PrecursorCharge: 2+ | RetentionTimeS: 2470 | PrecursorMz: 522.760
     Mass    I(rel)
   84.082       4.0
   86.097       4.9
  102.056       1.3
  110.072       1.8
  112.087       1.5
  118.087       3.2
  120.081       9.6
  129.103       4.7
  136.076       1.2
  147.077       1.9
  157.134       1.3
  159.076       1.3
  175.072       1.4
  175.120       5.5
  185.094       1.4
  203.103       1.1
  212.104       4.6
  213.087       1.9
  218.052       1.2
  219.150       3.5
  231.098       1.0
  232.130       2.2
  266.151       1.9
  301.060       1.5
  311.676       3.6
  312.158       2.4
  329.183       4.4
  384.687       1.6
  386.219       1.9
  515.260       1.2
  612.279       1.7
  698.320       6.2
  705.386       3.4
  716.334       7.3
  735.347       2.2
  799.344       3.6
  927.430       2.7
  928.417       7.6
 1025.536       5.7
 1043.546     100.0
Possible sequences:
- KAWENSPNV	secure
Calculated mass: 1043.5036 Da
Intensity explained: 18%
Bond coverage: 5 of 8
Protein: Protein PRRC2C (PRRC2C, Q9Y520)
Protein's organism: Homo sapiens
Precursor neutral mass: 1043.505 Da
Ions assigned:
716.334,b6
698.320,b6-H2O
329.183,y3
84.082,imm. K-NH3
118.087,y1
927.430,b8
312.158,y3-NH3
232.130,y2
386.219,b3
612.279,b5-NH3
102.056,imm. E
515.260,b4

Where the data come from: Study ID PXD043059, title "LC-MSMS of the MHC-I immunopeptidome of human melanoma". The sample material stems from Homo sapiens. Experimental condition: extract: MHC class I immunoprecipitated peptides. Proteolytic digestion was not part of the sample preparation. The measurements were made on orbitrap.